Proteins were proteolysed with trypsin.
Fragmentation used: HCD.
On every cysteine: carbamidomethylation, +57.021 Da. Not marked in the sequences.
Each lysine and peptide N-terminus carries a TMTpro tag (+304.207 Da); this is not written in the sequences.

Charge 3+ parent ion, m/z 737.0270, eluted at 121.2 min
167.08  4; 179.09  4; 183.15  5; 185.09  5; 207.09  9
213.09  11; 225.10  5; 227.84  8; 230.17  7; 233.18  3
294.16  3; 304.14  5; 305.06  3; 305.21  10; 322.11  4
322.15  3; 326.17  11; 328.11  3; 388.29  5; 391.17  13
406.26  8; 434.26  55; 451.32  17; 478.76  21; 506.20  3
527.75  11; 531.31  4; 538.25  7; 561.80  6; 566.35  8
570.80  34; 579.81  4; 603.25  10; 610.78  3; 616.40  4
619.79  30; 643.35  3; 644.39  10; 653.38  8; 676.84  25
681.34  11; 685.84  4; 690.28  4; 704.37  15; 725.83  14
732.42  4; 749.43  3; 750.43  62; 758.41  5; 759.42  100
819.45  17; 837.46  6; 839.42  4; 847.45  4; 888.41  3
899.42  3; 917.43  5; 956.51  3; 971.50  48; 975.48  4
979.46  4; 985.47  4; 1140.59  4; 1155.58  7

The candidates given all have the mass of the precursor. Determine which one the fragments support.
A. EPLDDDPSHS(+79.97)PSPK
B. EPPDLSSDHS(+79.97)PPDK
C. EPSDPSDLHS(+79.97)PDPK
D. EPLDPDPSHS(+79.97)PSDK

EPLDPDPSHS(+79.97)PSDK, choice D. A count of matched b and y ions gives 7 for A, 5 for B, 4 for C and 15 for D.

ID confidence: 0.99
Ions assigned: 759.42 (b4) | 750.43 (y4) | 434.26 (b1) | 971.50 (b6) | 570.80 (y8-H3PO4^2+) | 619.79 (y8^2+) | 676.84 (y10-H3PO4^2+) | 478.76 (y6-H3PO4^2+) | 451.32 (y1) | 819.45 (y5-H3PO4) | 704.37 (precursor-H3PO4^3+) | 725.83 (y10^2+) | 681.34 (b10-H3PO4^2+) | 527.75 (y6^2+) | 213.09 (internal DP) | 326.17 (internal PLD) | 305.21 (intact tag) | 644.39 (b3) | 207.09 (internal SH-H2O) | 406.26 (a1) | 653.38 (y3) | 566.35 (y2) | 1155.58 (b8) | 538.25 (internal PLDPD) | 185.09 (internal PS) | 917.43 (y5) | 225.10 (internal SH) | 304.14 (internal PSH-H2O) | 167.08 (internal PS-H2O) | 839.42 (y13-H3PO4^2+) | 1140.59 (y8-H3PO4) | 616.40 (a3) | 732.42 (y4-H2O) | 531.31 (b2) | 956.51 (y6-H3PO4) | 610.78 (y8-H2O^2+) | 888.41 (y13^2+) | 305.06 (internal HS(+79.97)) | 328.11 (internal DPD) | 899.42 (y5-H2O) | 322.15 (internal PSH)